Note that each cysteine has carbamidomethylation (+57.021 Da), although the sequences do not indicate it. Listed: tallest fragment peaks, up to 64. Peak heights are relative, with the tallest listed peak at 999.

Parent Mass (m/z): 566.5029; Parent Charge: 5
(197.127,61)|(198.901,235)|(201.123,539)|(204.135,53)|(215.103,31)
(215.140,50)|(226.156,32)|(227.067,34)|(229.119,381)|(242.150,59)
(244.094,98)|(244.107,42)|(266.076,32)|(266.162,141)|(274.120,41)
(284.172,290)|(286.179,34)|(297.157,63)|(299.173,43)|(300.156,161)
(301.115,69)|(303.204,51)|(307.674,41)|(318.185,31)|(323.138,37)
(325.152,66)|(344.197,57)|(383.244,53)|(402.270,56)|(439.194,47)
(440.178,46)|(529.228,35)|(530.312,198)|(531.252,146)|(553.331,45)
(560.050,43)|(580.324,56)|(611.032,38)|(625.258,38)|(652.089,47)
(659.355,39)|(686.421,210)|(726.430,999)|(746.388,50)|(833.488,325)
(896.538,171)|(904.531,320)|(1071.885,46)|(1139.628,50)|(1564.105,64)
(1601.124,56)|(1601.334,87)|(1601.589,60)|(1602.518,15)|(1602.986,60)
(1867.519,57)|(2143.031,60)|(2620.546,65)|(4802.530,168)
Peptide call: RATSDKSWGFVLQGGVDQGLPVFVHK - strong, 90%
Calculated monoisotopic mass: 2827.4769 Da | Cleavages seen: 9 of 25 | Neutral mass: 2827.478 Da | Residues whose order the peaks leave open: R1-D5, W8-V16, D17-Q18, G19-L20, P21-V22, H25-K26
Peak identities:
mz,ion
266.162,y2-H2O
284.172,y2
299.173,internal LQG
301.115,internal DQG
344.197,internal PVF
383.244,y3
530.312,y4
531.252,b5
580.324,internal PVFVH
659.355,b6
726.430,y6
746.388,b7
896.538,y8
1139.628,y10
Probable second peptide in the scan: DLAFGNIVVGK, charge 2, m/z 566.82; its peaks: y2 204.135, b2 229.119, b3 300.156, y3 303.204, y4 402.270, y7 686.421, y8 833.488, y9 904.531

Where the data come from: The sample under study is from Schistosoma mansoni. Sample details: material: esophageal fragment; time: adult, 45 days after mouse infection. The peptides come from proteins digested with trypsin.